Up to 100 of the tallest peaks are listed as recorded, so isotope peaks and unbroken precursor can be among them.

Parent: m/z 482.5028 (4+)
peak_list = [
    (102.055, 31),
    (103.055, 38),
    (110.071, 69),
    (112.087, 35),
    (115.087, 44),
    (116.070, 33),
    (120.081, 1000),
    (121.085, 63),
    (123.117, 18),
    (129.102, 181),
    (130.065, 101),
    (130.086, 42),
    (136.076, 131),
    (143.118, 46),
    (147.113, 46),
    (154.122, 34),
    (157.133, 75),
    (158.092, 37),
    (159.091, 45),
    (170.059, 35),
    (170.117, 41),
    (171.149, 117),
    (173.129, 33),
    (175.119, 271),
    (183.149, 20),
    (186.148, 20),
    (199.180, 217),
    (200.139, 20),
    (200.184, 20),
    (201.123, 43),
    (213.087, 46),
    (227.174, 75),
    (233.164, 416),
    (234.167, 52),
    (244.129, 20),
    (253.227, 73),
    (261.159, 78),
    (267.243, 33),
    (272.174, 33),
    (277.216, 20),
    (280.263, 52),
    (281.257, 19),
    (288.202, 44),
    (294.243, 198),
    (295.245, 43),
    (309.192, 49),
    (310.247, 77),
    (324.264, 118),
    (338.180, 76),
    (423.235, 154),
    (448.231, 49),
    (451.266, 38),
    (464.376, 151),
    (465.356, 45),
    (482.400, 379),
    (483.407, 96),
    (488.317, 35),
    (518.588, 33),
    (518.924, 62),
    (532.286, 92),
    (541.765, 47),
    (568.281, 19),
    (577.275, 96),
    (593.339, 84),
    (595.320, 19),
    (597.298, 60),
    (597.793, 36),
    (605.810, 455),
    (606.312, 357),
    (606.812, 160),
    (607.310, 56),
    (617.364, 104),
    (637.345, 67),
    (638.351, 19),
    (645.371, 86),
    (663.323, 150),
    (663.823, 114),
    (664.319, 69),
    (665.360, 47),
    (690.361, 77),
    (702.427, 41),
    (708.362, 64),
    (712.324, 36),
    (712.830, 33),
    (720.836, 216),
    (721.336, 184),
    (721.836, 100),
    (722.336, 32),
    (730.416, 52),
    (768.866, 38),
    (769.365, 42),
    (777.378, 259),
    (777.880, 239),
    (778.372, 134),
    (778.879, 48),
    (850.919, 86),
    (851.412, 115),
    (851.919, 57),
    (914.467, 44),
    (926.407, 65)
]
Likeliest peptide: ILFLDDKRC[Carbamidomethyl]EWIYR, near certain, 99%
Elemental formula: C89H135N23O23S
Monoisotopic mass: 1925.9822 Da
Precursor error: -0.0 ppm
Source protein: Histone-lysine N-methyltransferase SETDB1 (SETDB1, Q15047)
Protein positions: 377-390
Taxon: Homo sapiens
Measured neutral mass: 1925.982 Da
Residues whose order the peaks leave open: C9-E10
Fragment assignments: {"102.055": "immonium E", "112.087": "immonium R-NH3", "120.081": "immonium F", "121.085": "immonium F iso1", "136.076": "immonium Y", "158.092": "y1-NH3", "159.091": "immonium W", "175.119": "y1", "199.180": "a2", "200.184": "a2 iso1", "227.174": "b2", "233.164": "int(LF-CO)", "234.167": "int(LF-CO) iso1", "244.129": "int(DK)", "261.159": "int(LF)", "338.180": "y2", "423.235": "b7^2", "451.266": "y3", "518.588": "y11^3", "541.765": "y7^2", "597.298": "y8-NH3^2", "605.810": "y8^2", "606.312": "y8^2 iso1", "606.812": "y8^2 iso2", "607.310": "y8^2 iso3", "637.345": "y4", "638.351": "y4 iso1", "663.323": "y9^2", "663.823": "y9^2 iso1", "664.319": "y9^2 iso2", "712.324": "y10-NH3^2", "712.830": "y10-NH3^2 iso1", "720.836": "y10^2", "721.336": "y10^2 iso1", "721.836": "y10^2 iso2", "722.336": "y10^2 iso3", "768.866": "y11-NH3^2", "769.365": "y11-NH3^2 iso1", "777.378": "y11^2", "777.880": "y11^2 iso1", "850.919": "y12^2", "926.407": "y6"}

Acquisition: Sampled organism(s): Homo sapiens. Recorded for this sample: material: peripheral blood mononuclear cells; treatment: inflammatory stimulation plus dexamethasone; extract: nuclear proteins; method: Q Exactive LC-MS/MS. Digestion protease: trypsin. The fragments were produced by HCD.